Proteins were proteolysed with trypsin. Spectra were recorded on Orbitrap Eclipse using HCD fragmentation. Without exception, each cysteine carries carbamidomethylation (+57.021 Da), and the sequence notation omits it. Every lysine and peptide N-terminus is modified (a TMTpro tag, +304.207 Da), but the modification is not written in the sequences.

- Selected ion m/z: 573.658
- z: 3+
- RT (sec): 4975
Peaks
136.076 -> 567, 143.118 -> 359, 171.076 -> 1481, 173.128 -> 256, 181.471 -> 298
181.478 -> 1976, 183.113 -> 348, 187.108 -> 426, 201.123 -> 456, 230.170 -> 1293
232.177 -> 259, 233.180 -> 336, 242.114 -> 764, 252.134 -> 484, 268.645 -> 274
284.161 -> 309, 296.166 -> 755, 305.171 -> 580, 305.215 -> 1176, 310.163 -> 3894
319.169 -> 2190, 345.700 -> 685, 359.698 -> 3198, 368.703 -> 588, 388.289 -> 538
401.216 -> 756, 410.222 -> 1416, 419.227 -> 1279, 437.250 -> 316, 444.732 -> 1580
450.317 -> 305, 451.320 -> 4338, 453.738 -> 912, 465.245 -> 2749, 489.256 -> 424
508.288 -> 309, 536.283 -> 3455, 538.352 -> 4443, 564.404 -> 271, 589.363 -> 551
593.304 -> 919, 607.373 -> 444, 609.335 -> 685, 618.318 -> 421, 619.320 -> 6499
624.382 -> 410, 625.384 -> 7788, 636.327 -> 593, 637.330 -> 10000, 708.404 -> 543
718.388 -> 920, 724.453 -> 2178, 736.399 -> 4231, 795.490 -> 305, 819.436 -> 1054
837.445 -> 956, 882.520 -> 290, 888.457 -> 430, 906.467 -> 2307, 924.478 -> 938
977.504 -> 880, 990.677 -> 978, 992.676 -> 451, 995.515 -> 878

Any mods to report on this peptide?
No, nothing to report.

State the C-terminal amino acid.
K (lysine).

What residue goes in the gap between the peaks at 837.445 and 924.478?
The gap comes to 87.033. The residue that fits is serine (S), residue mass 87.032.

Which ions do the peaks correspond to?
451.320 (y1 +K), 538.352 (y2 +S), 625.384 (y3 +S), 724.453 (y4 +V), 795.490 (y5 +A), 882.520 (y6 +S), 465.245 (b1 +C), 536.283 (b2 +A), 637.330 (b3 +T), 736.399 (b4 +V), 837.445 (b5 +T), 924.478 (b6 +S), 995.515 (b7 +A), 607.373 (y3-H2O), 619.320 (b3-H2O), 718.388 (b4-H2O), 819.436 (b5-H2O), 906.467 (b6-H2O), 977.504 (b7-H2O), 437.250 (a1), 508.288 (a2), 609.335 (a3), 708.404 (a4), 173.128 (int. TV-CO), 183.113 (int. TV-H2O), 187.108 (int. VS), 201.123 (int. TV), 305.215 (whole tag)

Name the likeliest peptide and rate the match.
#1 CATVTSAVSSK [99%]

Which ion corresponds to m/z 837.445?
m/z 837.445, ion b5, the first 5 residues (CATVT), charge 1+.

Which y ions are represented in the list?
y1, y2, y3, y4, y5 and y6.

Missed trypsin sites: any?
None present.